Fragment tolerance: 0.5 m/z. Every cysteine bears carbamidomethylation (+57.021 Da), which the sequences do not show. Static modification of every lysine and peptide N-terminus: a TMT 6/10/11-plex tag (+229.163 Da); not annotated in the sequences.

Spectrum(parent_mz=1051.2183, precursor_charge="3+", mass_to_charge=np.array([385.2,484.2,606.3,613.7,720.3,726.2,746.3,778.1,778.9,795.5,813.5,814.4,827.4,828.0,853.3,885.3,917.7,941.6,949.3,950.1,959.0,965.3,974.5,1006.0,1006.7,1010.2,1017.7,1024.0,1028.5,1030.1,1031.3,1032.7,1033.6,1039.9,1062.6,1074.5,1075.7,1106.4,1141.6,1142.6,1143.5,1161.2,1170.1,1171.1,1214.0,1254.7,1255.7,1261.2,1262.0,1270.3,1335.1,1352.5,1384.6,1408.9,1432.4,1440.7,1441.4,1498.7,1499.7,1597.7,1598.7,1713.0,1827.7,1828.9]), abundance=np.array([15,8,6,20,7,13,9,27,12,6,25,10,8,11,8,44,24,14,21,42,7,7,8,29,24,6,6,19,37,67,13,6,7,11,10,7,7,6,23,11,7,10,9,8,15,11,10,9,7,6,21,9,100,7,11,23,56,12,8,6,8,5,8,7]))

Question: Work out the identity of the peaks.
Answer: 385.2 y3 +IPR, 484.2 y4 +V, 726.2 y6 +LE, 813.5 y7 +S, 941.6 y8 +Q, 1028.5 y9 +S, 1141.6 y10 +L, 1254.7 y11 +I, 1498.7 y13 +DE, 1597.7 y14 +V, 1713.0 y15 +D, 1827.7 y16 +D, 1039.9 y18(2+) +HL, 1074.5 b8, 606.3 b9(2+) +H, 720.3 b11(2+) +LD, 778.1 b12(2+) +D, 827.4 b13(2+) +V, 885.3 b14(2+) +D, 949.3 b15(2+) +E, 1006.0 b16(2+) +I, 1062.6 b17(2+) +L, 1106.4 b18(2+) +S, 1170.1 b19(2+) +Q, 1214.0 b20(2+) +S, 1270.3 b21(2+) +L, 1335.1 b22(2+) +E, 1384.6 b23(2+) +V, 1440.7 b24(2+) +I, 795.5 y7-H2O, 1161.2 b19-H2O(2+), 1261.2 b21-H2O(2+), 814.4 y7 13C, 1142.6 y10 13C, 1499.7 y13 13C, 1828.9 y16 13C

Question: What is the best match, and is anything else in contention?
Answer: EGILM[Oxidation]AVDHLDDVDEILSQSLEVIPR (secure, 99%)

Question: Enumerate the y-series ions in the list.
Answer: y3, y4, y6, y7, y8, y9, y10, y11, y13, y14, y15, y16 and y18.

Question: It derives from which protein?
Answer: Acetyl-CoA carboxylase (ACC1, Q00955), residues 1174 to 1199.